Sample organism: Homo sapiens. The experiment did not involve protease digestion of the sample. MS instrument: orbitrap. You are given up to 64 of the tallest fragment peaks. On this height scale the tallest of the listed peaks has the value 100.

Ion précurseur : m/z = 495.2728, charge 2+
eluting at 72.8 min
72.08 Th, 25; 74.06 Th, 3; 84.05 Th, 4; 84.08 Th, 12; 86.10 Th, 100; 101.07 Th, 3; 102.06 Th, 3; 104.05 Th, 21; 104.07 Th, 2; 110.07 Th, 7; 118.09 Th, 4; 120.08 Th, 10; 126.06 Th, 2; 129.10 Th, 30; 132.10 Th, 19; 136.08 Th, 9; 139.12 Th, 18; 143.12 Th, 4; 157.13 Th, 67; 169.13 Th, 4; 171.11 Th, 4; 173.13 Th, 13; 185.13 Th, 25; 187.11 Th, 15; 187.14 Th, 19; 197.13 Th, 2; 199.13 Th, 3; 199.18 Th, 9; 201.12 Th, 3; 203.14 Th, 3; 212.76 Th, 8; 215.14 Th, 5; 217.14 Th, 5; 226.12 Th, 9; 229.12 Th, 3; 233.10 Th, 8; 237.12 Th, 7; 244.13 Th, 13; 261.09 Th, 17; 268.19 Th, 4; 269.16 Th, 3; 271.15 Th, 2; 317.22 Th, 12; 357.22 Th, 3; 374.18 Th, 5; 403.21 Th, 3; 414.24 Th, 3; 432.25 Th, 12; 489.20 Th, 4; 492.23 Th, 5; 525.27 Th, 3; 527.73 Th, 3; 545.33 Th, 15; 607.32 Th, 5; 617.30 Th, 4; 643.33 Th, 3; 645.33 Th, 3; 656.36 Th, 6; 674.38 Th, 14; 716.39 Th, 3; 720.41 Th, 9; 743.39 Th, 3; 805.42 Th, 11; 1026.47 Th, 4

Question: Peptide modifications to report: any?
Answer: The answer is no.

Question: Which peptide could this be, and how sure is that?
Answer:
  ALMELDKGL (99%)

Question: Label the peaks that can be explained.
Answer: 84.05 immonium E-18 | 84.08 immonium K-17 | 86.10 immonium L/I | 102.06 immonium E | 104.05 immonium M | 132.10 y1 | 157.13 a2 | 171.11 y2-18 | 185.13 b2 | 201.12 internal-LD-28 | 229.12 internal-LD | 233.10 internal-ME-28 | 244.13 internal-DK | 261.09 internal-ME | 317.22 y3 | 357.22 internal-LDK | 374.18 internal-LME | 403.21 y7^2+ | 414.24 y4-18 | 432.25 y4 | 489.20 internal-MELD | 545.33 y5 | 656.36 y6-18 | 674.38 y6 | 805.42 y7

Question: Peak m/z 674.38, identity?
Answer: At m/z 674.38: y6, corresponding to the last 6 residues (ELDKGL), charge 1+.

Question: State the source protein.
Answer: Integrator complex subunit 7 (INTS7, Q9NVH2), residues 25 to 33.

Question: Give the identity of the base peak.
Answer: m/z 86.10 is labelled immonium L/I, which refers to the immonium ion of leucine or isoleucine.

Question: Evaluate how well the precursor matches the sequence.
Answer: The theoretical m/z is 495.2704, which gives an error of +4.8 ppm.